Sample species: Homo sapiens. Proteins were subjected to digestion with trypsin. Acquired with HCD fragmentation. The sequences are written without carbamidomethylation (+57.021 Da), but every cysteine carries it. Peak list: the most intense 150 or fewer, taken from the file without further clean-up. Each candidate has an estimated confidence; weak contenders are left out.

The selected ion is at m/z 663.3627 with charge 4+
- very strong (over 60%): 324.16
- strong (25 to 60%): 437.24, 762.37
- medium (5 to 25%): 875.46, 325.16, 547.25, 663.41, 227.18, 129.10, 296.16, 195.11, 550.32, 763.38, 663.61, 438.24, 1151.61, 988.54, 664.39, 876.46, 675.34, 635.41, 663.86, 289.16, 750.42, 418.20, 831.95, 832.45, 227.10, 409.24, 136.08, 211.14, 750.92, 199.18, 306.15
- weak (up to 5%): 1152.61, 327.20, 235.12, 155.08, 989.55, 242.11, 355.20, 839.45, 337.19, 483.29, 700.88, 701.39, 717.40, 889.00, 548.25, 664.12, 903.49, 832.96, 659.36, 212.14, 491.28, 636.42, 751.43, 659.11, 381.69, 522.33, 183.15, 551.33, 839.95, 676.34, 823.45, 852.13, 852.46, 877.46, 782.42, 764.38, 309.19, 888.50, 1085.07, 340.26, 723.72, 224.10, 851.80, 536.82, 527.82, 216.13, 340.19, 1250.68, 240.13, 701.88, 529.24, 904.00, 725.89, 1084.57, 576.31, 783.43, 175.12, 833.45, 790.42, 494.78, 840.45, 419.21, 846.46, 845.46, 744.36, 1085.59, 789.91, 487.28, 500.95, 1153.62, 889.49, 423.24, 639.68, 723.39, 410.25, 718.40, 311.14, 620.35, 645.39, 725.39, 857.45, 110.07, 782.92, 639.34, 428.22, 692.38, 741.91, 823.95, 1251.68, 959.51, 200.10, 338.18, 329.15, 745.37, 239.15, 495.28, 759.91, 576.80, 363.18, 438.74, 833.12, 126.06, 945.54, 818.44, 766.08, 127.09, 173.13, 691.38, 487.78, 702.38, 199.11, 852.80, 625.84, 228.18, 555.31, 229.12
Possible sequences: {"PGSIKPHQKVEAQVYILSKEEGGR": "confident"}
Modified residues: none | Matched intensity: 51% | Backbone bonds with an ion: 20 of 23 | Precursor neutral mass: 2649.422 Da | Order not shown by the fragments: P6-H7, A12-Q13
Matched peaks: y1 +R 175.12 | y3 +GG 289.16 | y4 +E 418.20 | y5 +E 547.25 | y6 +K 675.34 | y6^2+ 338.18 | y7 +S 762.37 | y7^2+ 381.69 | y8 +L 875.46 | y9 +I 988.54 | y9^2+ 494.78 | y10 +Y 1151.61 | y10^2+ 576.31 | y11 +V 1250.68 | y11^2+ 625.84 | y13^2+ +AQ 725.39 | y14^2+ +E 789.91 | y15^2+ +V 839.45 | y16^2+ +K 903.49 | y19^2+ +PHQ 1084.57 | y19^3+ 723.39 | y20^3+ +K 766.08 | y23^3+ +GSI 851.80 | b2 +PG 155.08 | b3 +S 242.11 | b4 +I 355.20 | b5 +K 483.29 | b7 +PH 717.40 | b8 +Q 845.46 | b8^2+ 423.24 | b9^2+ +K 487.28 | b10^2+ +V 536.82 | b13^2+ +EAQ 700.88 | b14^2+ +V 750.42 | b15^2+ +Y 831.95 | b16^2+ +I 888.50 | y5-H2O 529.24 | y7-H2O 744.36 | y8-H2O 857.45 | b3-H2O 224.10 | b4-H2O 337.19 | b10-H2O^2+ 527.82 | b13-NH3^2+ 692.38 | b14-NH3^2+ 741.91 | b15-NH3^2+ 823.45 | a2 127.09 | a4 327.20 | precursor-NH3^4+ 659.11 | int. IL-CO 199.18 | int. AQ 200.10 | int. SK 216.13 | int. IL 227.18 | int. VE 229.12 | int. PH 235.12 | int. EAQ-H2O 311.14 | int. EAQ 329.15 | int. PHQ 363.18 | int. VEAQ 428.22 | int. KPHQ 491.28 | imm. H 110.07 | imm. Y 136.08 | int. IL isotope 228.18 | y4 isotope 419.21 | b9^2+ isotope 487.78 | y9^2+ isotope 495.28 | y5 isotope 548.25 | y10^2+ isotope 576.80 | precursor-NH3^4+ isotope 659.36 | y6 isotope 676.34 | b13^2+ isotope 701.39 | y19^3+ isotope 723.72 | y13^2+ isotope 725.89 | b14^2+ isotope 750.92 | b14^2+ 2nd isotope 751.43 | y7 isotope 763.38 | y7 2nd isotope 764.38 | y14^2+ isotope 790.42 | b15-NH3^2+ isotope 823.95 | b15^2+ isotope 832.45 | b15^2+ 2nd isotope 832.96 | y15^2+ isotope 839.95 | y15^2+ 2nd isotope 840.45 | b8 isotope 846.46 | y23^3+ isotope 852.13 | y23^3+ 2nd isotope 852.46 | y23^3+ 3rd isotope 852.80 | y8 isotope 876.46 | y8 2nd isotope 877.46 | b16^2+ isotope 889.00 | b16^2+ 2nd isotope 889.49 | y16^2+ isotope 904.00 | y9 isotope 989.55 | y19^2+ isotope 1085.07 | y10 isotope 1152.61 | y10 2nd isotope 1153.62 | y11 isotope 1251.68